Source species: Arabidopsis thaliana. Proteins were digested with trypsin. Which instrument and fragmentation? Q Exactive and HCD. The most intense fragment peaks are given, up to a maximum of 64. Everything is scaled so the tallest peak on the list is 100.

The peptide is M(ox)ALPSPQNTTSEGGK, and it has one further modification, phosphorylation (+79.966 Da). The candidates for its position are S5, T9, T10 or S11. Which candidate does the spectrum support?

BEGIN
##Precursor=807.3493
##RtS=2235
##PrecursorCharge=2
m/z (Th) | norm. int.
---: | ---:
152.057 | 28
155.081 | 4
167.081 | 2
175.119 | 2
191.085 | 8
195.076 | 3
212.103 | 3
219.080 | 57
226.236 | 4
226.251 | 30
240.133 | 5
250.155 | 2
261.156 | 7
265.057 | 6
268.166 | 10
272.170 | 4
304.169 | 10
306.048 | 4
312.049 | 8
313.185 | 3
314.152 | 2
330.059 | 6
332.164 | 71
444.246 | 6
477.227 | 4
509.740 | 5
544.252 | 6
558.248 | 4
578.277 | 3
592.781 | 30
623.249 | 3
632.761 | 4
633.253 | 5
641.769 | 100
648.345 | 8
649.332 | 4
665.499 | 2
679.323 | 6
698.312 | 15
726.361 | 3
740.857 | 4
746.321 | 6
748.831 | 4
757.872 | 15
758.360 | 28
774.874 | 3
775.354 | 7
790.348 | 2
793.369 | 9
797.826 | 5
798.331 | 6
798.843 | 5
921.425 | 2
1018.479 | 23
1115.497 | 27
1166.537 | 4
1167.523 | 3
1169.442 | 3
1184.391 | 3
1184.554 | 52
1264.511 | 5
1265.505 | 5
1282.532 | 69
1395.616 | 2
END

There is a fit between y7 at 679.323, y8 at 793.369 and y10 at 1018.479 and S5, and none between y7 at 679.323, y8 at 793.369 and y10 at 1018.479 and T9. There is a fit between y7 at 679.323, y8 at 793.369 and y10 at 1018.479 and S5, and none between y7 at 679.323, y8 at 793.369 and y10 at 1018.479 and T10. Compatible with y7 at 679.323, y8 at 793.369 and y10 at 1018.479: S5. Not compatible: S11. Site assignment: S5 (M(ox)ALPS(ph)PQNTTSEGGK).

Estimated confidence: almost certain, 99%
Identified fragments:
m/z 155.081: b2-CH4SO
m/z 191.085: a2
m/z 219.080: b2
m/z 261.156: y3
m/z 265.057: int PS(ph)
m/z 268.166: b3-CH4SO
m/z 304.169: a3
m/z 314.152: b3-H2O
m/z 332.164: b3
m/z 477.227: y5
m/z 509.740: y10 2+
m/z 544.252: y11-H3PO4 2+
m/z 578.277: y6
m/z 592.781: y12-H3PO4 2+
m/z 632.761: y12-H2O 2+
m/z 633.253: y12-NH3 2+
m/z 641.769: y12 2+
m/z 679.323: y7
m/z 698.312: y13 2+
m/z 758.360: precursor-H3PO4 2+
m/z 775.354: y8-H2O
m/z 793.369: y8
m/z 921.425: y9
m/z 1018.479: y10
m/z 1184.554: y12-H3PO4
m/z 1264.511: y12-H2O
m/z 1265.505: y12-NH3
m/z 1282.532: y12
m/z 1395.616: y13